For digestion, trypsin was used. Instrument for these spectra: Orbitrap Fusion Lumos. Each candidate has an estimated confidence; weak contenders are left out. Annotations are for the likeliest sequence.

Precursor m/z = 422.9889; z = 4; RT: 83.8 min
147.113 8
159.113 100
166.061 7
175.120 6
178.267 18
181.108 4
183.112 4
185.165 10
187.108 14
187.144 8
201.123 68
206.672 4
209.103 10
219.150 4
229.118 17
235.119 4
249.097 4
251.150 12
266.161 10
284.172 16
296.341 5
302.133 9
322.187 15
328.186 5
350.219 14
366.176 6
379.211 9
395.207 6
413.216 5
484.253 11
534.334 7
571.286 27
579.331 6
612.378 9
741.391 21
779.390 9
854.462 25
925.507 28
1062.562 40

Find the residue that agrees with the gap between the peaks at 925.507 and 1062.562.
The distance between the peaks is 137.055, which fits the residue mass of histidine (H), 137.059.

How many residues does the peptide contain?
Residue count: 16.

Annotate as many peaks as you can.
147.113 -> y1 +K | 284.172 -> y2 +H | 413.216 -> y3 +E | 484.253 -> y4 +A | 571.286 -> y5 +S | 741.391 -> y7 +GL | 854.462 -> y8 +L | 925.507 -> y9 +A | 1062.562 -> y10 +H | 187.108 -> b2 +SV | 302.133 -> b3 +D | 266.161 -> y2-H2O | 395.207 -> y3-H2O | 579.331 -> y11-H2O^2 | 159.113 -> a2 | 181.108 -> internal HA-CO | 183.112 -> internal LS-H2O | 201.123 -> internal LS | 209.103 -> internal HA | 229.118 -> internal DL | 251.150 -> internal IH | 322.187 -> internal IHA | 328.186 -> internal VDL | 350.219 -> internal VIH | 379.211 -> internal HALG

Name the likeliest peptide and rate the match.
SVDLVIHALGLSAEHK (confidence 99%)

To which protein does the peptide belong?
Uncharacterized protein (g.33780, A0A1B6FLU4, Cuerna arida), residues 49 to 64 (other genes whose proteins hold it: 7).

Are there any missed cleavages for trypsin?
Zero missed sites.

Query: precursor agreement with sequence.
Error +0.5 ppm vs. calculated m/z 422.9887.

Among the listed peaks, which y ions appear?
y1, y2, y3, y4, y5, y7, y8, y9 and y10.